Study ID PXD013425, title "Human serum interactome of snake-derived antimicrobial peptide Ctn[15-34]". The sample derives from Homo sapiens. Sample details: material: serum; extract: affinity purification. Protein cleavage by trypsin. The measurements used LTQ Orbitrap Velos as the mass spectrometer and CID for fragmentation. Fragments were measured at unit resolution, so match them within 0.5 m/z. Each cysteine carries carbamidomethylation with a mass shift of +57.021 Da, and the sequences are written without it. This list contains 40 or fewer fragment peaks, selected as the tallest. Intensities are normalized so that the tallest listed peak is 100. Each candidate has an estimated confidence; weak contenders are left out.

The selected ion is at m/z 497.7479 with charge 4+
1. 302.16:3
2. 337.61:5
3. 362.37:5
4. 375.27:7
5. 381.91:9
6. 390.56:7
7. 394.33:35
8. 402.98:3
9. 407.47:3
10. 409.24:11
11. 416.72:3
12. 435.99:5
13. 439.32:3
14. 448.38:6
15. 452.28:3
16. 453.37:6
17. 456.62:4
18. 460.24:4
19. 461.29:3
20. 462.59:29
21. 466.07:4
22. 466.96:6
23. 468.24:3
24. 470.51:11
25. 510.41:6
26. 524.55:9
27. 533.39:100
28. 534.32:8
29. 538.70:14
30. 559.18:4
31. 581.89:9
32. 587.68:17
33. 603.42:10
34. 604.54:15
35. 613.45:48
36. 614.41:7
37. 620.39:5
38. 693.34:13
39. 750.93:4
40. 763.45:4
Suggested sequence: KVFLDCCN(deam)YITELRR
Confidence: fairly confident, 95%
Calculated monoisotopic mass: 1986.9656 Da; Precursor mass error: -1.5 ppm; Matched intensity: 70%; Backbone bonds with an ion: 7 of 14; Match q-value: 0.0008; Organism: Homo sapiens; Precursor neutral mass: 1986.962 Da
Annotation:
394.33: y6++
533.39: y8++
613.45: y9++
409.24: y9+++
693.34: y10++
750.93: y11++
538.70: y12+++
587.68: y13+++
375.27: b3
603.42: b5
763.45: b6
524.55: y8-H2O++
604.54: y9-H2O++
462.59: b7++ or y10+++